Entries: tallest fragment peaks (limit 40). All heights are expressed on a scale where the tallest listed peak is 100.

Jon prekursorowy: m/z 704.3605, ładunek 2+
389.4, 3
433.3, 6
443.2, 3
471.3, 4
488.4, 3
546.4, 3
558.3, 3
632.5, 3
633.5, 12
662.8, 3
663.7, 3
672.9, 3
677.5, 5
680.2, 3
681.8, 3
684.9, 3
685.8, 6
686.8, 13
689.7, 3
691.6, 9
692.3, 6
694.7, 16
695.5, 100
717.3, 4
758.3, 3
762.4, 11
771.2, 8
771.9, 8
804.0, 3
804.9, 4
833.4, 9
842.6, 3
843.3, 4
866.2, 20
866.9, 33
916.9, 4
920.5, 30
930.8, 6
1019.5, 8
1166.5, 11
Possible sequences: {"QLFVSAESLEER": "99%"}
Modifications: none | Calculated monoisotopic mass: 1406.7042 Da | Precursor mass error: +1.6 ppm | Share of listed intensity explained: 53% | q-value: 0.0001 | Precursor neutral mass: 1406.706 Da
What each peak is: 389.4 -> b3+ | 433.3 -> y3+ | 471.3 -> b4-NH3+ | 488.4 -> b4+ | 546.4 -> y4+ | 558.3 -> b5-NH3+ | 633.5 -> y5+ | 695.5 -> parent-H2O++ | 758.3 -> b7-NH3+ | 762.4 -> y6+ | 833.4 -> y7+ | 920.5 -> y8+ | 1019.5 -> y9+ | 1166.5 -> y10+

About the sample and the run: Species in the dataset: Bathymodiolus thermophilus and Bathymodiolus azoricus. Sample conditions: material: gill tissue. Peptides were generated by digestion with trypsin. Expect fragment mass errors of up to 0.5 m/z.